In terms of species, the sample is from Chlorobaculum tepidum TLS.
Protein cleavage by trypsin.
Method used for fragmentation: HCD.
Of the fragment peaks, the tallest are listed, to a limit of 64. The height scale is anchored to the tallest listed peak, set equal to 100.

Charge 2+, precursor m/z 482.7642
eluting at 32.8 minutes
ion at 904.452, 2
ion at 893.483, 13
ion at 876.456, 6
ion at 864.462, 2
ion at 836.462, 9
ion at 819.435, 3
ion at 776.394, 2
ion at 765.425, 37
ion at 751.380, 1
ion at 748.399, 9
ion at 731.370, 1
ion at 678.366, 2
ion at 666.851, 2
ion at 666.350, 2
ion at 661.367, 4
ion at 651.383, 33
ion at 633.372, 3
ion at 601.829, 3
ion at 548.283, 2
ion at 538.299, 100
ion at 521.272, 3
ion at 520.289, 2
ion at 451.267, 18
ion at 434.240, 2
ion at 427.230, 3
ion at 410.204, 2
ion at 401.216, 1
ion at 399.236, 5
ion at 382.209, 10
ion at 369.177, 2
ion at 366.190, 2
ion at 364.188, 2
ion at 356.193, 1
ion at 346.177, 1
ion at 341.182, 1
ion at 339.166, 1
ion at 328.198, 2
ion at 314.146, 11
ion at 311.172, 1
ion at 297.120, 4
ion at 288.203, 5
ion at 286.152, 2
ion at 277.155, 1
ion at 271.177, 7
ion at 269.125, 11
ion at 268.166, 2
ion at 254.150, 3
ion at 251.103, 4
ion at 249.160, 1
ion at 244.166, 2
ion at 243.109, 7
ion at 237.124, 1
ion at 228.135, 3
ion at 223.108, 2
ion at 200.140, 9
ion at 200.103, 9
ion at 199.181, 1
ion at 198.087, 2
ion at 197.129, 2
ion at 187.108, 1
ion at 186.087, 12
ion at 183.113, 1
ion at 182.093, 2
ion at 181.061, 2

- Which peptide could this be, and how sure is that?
  AGANISYLR 0.99

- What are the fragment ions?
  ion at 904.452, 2 ?
ion at 893.483, 13 y8
ion at 876.456, 6 y8-NH3
ion at 864.462, 2 ?
ion at 836.462, 9 y7
ion at 819.435, 3 y7-NH3
ion at 776.394, 2 ?
ion at 765.425, 37 y6
ion at 751.380, 1 ?
ion at 748.399, 9 y6-NH3
ion at 731.370, 1 ?
ion at 678.366, 2 ?
ion at 666.851, 2 ?
ion at 666.350, 2 ?
ion at 661.367, 4 ?
ion at 651.383, 33 y5
ion at 633.372, 3 y5-H2O
ion at 601.829, 3 ?
ion at 548.283, 2 ?
ion at 538.299, 100 y4
ion at 521.272, 3 y4-NH3
ion at 520.289, 2 y4-H2O
ion at 451.267, 18 y3
ion at 434.240, 2 y3-NH3
ion at 427.230, 3 b5
ion at 410.204, 2 b5-NH3
ion at 401.216, 1 ?
ion at 399.236, 5 a5
ion at 382.209, 10 ?
ion at 369.177, 2 ?
ion at 366.190, 2 ?
ion at 364.188, 2 internal ISY
ion at 356.193, 1 internal GANI
ion at 346.177, 1 internal ISY-H2O
ion at 341.182, 1 ?
ion at 339.166, 1 ?
ion at 328.198, 2 ?
ion at 314.146, 11 b4
ion at 311.172, 1 ?
ion at 297.120, 4 b4-NH3
ion at 288.203, 5 y2
ion at 286.152, 2 a4
ion at 277.155, 1 internal YL
ion at 271.177, 7 y2-NH3
ion at 269.125, 11 ?
ion at 268.166, 2 ?
ion at 254.150, 3 ?
ion at 251.103, 4 internal SY
ion at 249.160, 1 internal YL-CO
ion at 244.166, 2 ?
ion at 243.109, 7 internal GAN
ion at 237.124, 1 ?
ion at 228.135, 3 internal NI
ion at 223.108, 2 internal SY-CO
ion at 200.140, 9 internal NI-CO
ion at 200.103, 9 b3
ion at 199.181, 1 ?
ion at 198.087, 2 ?
ion at 197.129, 2 ?
ion at 187.108, 1 ?
ion at 186.087, 12 internal AN
ion at 183.113, 1 ?
ion at 182.093, 2 b3-H2O
ion at 181.061, 2 ?

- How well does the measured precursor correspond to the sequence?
  A theoretical m/z of 482.7642 puts the error at +0.1 ppm.

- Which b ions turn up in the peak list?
  b3, b4 and b5.